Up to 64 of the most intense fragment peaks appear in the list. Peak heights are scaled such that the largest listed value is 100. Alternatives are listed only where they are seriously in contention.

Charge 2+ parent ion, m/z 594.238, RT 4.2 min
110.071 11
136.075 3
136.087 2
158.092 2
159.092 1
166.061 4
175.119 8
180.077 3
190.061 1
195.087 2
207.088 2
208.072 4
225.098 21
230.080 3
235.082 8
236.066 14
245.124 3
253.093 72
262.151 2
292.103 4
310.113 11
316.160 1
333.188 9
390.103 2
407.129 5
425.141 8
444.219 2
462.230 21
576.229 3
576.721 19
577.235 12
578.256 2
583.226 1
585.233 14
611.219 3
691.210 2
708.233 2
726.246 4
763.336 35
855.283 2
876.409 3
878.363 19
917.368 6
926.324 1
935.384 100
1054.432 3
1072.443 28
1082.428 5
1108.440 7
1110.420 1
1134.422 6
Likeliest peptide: DHGDWDEASR [firm, 99%]
Calculated monoisotopic mass: 1186.4639 Da
Share of listed intensity explained: 81%
Bonds covered: 9 of 9
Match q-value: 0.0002
Measured neutral mass: 1186.461 Da
Peak labels:
y1: 175.119
y2: 262.151
y3: 333.188
y4: 462.230
y6: 763.336
y7: 878.363
y8: 935.384
y9: 1072.443
b2: 253.093
b3: 310.113
b4: 425.141
b5: 611.219
b6: 726.246
b7: 855.283
b8: 926.324
y1-17: 158.092
y2-17: 245.124
y3-17: 316.160
y4-18: 444.219
y8-18: 917.368
y9-18: 1054.432
b2-18: 235.082
b3-18: 292.103
b4-18: 407.129
b6-18: 708.233
a2: 225.098
a5: 583.226
parent-18^2: 585.233
int. HG: 195.087
H immonium: 110.071
W immonium: 159.092

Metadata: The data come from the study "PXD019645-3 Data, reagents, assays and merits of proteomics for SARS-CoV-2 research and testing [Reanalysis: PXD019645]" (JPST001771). The study provides deep proteomes of cell line models used in SARS-CoV-2 research (Calu-3, Caco-2, ACE2-transfected A549, Vero E6) and follows proteome changes upon SARS-CoV-2 infection of Vero E6 cells. It also builds spectral libraries for DIA and PRM assays of viral proteins. The sample: material: cells. Proteolysis: trypsin. The spectra were recorded on Orbitrap Fusion Lumos.